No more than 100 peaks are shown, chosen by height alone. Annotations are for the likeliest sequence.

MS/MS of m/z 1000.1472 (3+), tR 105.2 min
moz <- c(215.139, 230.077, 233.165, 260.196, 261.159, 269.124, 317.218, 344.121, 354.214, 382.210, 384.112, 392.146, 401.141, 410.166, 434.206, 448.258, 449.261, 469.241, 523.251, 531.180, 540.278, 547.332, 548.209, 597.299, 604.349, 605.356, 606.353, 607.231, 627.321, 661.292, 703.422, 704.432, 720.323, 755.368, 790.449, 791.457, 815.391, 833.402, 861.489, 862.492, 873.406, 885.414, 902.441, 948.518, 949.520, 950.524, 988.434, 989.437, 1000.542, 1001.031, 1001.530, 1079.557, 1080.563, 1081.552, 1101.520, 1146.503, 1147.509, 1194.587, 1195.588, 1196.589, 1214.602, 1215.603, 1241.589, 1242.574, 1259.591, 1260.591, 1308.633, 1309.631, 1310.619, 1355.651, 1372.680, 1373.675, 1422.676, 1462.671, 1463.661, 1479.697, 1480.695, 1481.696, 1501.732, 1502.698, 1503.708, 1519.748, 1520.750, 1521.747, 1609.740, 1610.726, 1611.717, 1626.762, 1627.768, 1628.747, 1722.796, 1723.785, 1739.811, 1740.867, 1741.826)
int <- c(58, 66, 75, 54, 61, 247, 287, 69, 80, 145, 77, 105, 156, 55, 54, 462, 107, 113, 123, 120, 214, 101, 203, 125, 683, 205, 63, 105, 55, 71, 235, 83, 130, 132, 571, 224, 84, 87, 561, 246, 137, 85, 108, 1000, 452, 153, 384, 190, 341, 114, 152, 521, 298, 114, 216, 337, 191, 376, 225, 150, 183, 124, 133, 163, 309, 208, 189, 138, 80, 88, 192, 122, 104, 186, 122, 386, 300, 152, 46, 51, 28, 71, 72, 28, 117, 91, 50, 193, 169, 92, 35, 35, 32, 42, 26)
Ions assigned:
y2 +IK	260.20
y3 +G	317.22
y4 +M	448.26
y5 +V	547.33
y6 +G	604.35
y7 +V	703.42
y8 +S	790.45
y9 +A	861.49
y10 +S	948.52
y11 +M	1079.56
y12 +D	1194.59
y13 +N	1308.63
y14 +N	1422.68
y15 +G	1479.70
y16 +F	1626.76
b6	540.28
b8 +SQ	755.37
b9 +F	902.44
b11 +ED	1146.50
b12 +I	1259.59
b13 +L	1372.68
b14 +F	1519.75
y15-NH3	1462.67
y16-NH3	1609.74
y17-NH3	1722.80
b5-NH3	410.17
b6-NH3	523.25
b9-NH3	885.41
b12-H2O	1241.59
b12-NH3	1242.57
b13-NH3	1355.65
b14-H2O	1501.73
b14-NH3	1502.70
int. ND	230.08
int. LF-CO	233.17
int. LF	261.16
int. PGN	269.12
int. NND	344.12
int. PGNL	382.21
int. FED	392.15
int. GNND	401.14
int. PGNLS	469.24
int. PGNLSQ	597.30
y4 iso1	449.26
y6 iso1	605.36
y7 iso1	704.43
y8 iso1	791.46
y9 iso1	862.49
y10 iso1	949.52
y10 iso2	950.52
y11 iso1	1080.56
b11 iso1	1147.51
y12 iso1	1195.59
y12 iso2	1196.59
b12 iso1	1260.59
y13 iso1	1309.63
b13 iso1	1373.68
y15 iso1	1480.70
y15 iso2	1481.70
b14-NH3 iso1	1503.71
b14 iso1	1520.75
b14 iso2	1521.75
y16 iso1	1627.77
y17-NH3 iso1	1723.79
Suggested sequence: ASPGNLSQFEDILFGNNDMSASVGVMGIK
Est. probability: 99%
Next best: none found
Formula: C129H204N34O44S2
Theoretical neutral mass: 2997.4212 Da
Explained intensity: 78%
Bond coverage: 20 of 28
Neutral mass: 2997.420 Da
Order taken from the database: A1-L6, S7-Q8, E10-D11, I28-K29

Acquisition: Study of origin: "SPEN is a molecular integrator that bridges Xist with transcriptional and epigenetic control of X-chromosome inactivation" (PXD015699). The sample under study is from Mus musculus. Conditions of this sample: material: nuclear extract; extract: GFP-trap immunoprecipitate. Peptides were produced with trypsin as the protease. Mass spectrometer Q Exactive HF-X, fragmentation HCD.